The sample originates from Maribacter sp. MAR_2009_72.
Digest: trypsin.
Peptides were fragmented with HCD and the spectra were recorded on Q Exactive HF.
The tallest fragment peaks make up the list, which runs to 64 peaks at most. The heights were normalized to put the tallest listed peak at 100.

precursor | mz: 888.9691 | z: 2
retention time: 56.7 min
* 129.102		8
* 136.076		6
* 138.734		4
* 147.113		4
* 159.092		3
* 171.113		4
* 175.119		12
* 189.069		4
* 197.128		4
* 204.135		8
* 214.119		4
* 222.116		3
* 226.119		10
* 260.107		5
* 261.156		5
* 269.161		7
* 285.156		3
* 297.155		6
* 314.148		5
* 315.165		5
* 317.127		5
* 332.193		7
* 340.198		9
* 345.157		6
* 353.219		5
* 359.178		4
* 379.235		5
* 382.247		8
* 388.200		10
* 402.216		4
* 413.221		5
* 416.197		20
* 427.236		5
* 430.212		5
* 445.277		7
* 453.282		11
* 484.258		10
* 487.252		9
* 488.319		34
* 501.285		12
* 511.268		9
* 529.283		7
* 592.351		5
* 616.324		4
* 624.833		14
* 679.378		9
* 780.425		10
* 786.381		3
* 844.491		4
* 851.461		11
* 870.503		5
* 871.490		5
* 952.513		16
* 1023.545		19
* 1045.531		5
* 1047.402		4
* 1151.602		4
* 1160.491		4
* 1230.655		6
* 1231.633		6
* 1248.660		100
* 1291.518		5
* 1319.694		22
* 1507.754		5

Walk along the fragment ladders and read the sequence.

Neutral mass 1775.924 Da (precursor m/z 888.9691, 2+).

In the y series, reading runs from the C-terminus and begins at water plus a proton (19.018):
y1 147.113: +128.095 = K
y2 204.135: +57.022 = G
y3 332.193: +128.058 = Q
y4 445.277: +113.084 = L/I
y5 592.351: +147.074 = F
y6 679.378: +87.027 = S
y7 780.425: +101.047 = T
y8 851.461: +71.036 = A
y9 952.513: +101.052 = T
y10 1023.545: +71.032 = A
y11 1151.602: +128.057 = Q
y12 1248.660: +97.058 = P
y13 1319.694: +71.034 = A
y15 1507.754: +188.060 = a gap that fits G + M, or S + T (order open)
Whole peptide (MH+) minus the last y ion: 269.18 = a gap that fits L/I + R (order open)

From a start of one proton (1.007), the b ions read from the N-terminal end:
b2 171.113: +170.106 = a gap that fits A + V, or G + L/I (order open)
b 529.283: +358.170 = a stretch of undetermined residues

The complement of y 1507.754 lies 99.07 from b 171.113: V

Putting the steps together: [170.106 Da]V[188.060 Da]APQATATSFLQGK. This is not a full sequence. Mass does not tell L from I, so L stands for either.

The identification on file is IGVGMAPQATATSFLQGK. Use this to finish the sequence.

Gap 170.106 -> IG (170.106)
Gap 188.060 -> GM (188.062)
Calculated mass 1775.924 Da; observed 1775.924 Da.

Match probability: 99%
Peak labels: 1248.660 (y12), 1319.694 (y13), 1023.545 (y10), 952.513 (y9), 624.833 (y12²⁺), 501.285 (a6), 851.461 (y8), 780.425 (y7), 226.119 (int PQ), 679.378 (y6), 511.268 (b6-H2O), 204.135 (y2), 129.102 (y1-H2O), 445.277 (y4), 332.193 (y3), 529.283 (b6), 1230.655 (y12-H2O), 1231.633 (y12-NH3), 345.157 (int GVGM), 297.155 (int APQ), 592.351 (y5), 1507.754 (y15), 260.107 (int GMA), 315.165 (y3-NH3), 214.119 (int GVG), 359.178 (int VGMA), 171.113 (b2), 147.113 (y1), 189.069 (int GM), 616.324 (y12-NH3²⁺), 1151.602 (y11)